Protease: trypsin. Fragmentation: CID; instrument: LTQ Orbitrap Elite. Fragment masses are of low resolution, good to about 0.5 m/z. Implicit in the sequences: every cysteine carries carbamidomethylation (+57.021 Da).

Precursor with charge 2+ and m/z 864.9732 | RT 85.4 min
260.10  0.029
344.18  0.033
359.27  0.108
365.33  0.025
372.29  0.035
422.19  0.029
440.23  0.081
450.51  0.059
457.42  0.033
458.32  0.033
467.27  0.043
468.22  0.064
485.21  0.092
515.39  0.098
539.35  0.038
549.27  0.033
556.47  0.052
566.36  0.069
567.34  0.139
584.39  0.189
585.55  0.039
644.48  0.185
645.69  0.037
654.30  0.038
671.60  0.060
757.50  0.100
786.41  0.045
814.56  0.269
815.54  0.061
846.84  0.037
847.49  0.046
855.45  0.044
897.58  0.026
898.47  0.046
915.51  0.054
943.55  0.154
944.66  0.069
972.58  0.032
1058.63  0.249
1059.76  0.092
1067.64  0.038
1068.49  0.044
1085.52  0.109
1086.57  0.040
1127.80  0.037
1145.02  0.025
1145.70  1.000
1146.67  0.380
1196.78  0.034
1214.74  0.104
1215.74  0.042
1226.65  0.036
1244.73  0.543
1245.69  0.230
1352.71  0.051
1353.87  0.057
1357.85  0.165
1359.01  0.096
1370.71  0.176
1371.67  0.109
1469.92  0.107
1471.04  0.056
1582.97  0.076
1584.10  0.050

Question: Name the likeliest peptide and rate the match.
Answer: {"GSNLLVSDEGIEGVVIK": 0.99}

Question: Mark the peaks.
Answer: y2 at 260.10, a4 at 344.18, y3 at 359.27, b4 at 372.29, a5 at 457.42, y4 at 458.32, b5-H2O at 467.27, b5-NH3 at 468.22, b5 at 485.21, y5 at 515.39, a6 at 556.47, b6-H2O at 566.36, b6-NH3 at 567.34, b6 at 584.39, b6+i at 585.55, y6 at 644.48, b7-NH3 at 654.30, y7 at 757.50, b8 at 786.41, y8 at 814.56, y8+i at 815.54, b9-H2O at 897.58, b9-NH3 at 898.47, b9 at 915.51, y9 at 943.55, y9+i at 944.66, b10 at 972.58, y10 at 1058.63, y10+i at 1059.76, b11-H2O at 1067.64, b11-NH3 at 1068.49, b11 at 1085.52, b11+i at 1086.57, y11 at 1145.70, y11+i at 1146.67, b12 at 1214.74, b12+i at 1215.74, y12-H2O at 1226.65, y12 at 1244.73, y12+i at 1245.69, b14-H2O at 1352.71, y13 at 1357.85, y13+i at 1359.01, b14 at 1370.71, b14+i at 1371.67, b15 at 1469.92, b16 at 1582.97, b16+i at 1584.10

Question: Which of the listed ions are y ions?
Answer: y2, y3, y4, y5, y6, y7, y8, y9, y10, y11, y12 and y13.

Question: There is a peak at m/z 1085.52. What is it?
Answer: Peak m/z 1085.52 -> b11: the first 11 residues (GSNLLVSDEGI), charge 1+.

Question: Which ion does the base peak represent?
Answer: The annotation at m/z 1145.70 is y11, which stands for the last 11 residues (SDEGIEGVVIK), charge 1+.

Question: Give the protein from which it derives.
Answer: UDP-N-acetylenolpyruvoylglucosamine reductase (murB, A0A7V9Z4T2), residues 66 to 82.